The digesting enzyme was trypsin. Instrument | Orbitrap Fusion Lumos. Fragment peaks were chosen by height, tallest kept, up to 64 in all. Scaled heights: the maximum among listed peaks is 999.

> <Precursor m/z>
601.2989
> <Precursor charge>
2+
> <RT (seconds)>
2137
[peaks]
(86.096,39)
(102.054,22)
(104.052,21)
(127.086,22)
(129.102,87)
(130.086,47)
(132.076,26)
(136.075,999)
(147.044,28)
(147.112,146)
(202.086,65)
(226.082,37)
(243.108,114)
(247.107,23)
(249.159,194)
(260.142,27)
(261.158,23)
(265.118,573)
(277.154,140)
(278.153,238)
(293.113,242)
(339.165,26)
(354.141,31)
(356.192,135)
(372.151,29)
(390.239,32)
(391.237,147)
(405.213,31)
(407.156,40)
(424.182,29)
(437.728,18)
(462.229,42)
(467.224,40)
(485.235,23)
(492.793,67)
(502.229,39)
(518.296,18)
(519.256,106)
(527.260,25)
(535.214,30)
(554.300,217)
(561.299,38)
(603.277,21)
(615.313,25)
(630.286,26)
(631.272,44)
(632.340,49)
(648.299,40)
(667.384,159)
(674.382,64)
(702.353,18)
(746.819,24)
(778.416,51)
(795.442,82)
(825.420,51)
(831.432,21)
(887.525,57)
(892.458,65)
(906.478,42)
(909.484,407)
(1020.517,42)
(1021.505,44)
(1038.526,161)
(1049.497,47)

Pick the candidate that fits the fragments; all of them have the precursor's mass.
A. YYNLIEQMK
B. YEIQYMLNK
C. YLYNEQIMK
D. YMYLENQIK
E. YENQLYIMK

It's E: YENQLYIMK.

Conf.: very high
What each peak is: y1 (147.112), y2 (278.153), y3 (391.237), y4 (554.300), y5 (667.384), y6 (795.442), y7 (909.484), y8 (1038.526), b2 (293.113), b3 (407.156), b4 (535.214), b5 (648.299), y1-18 (129.102), y1-17 (130.086), y2-18 (260.142), y6-17 (778.416), y7-17 (892.458), y8-18 (1020.517), y8-17 (1021.505), b5-18 (630.286), b5-17 (631.272), a2 (265.118), internal NQ (243.108), internal LY-28 (249.159), internal LY (277.154), internal ENQ-18 (354.141), internal NQL (356.192), internal ENQ (372.151), internal LYI (390.239), internal QLY (405.213), internal ENQL (485.235), internal QLYI (518.296), internal NQLY (519.256), L/I immonium (86.096), E immonium (102.054), M immonium (104.052), Y immonium (136.075)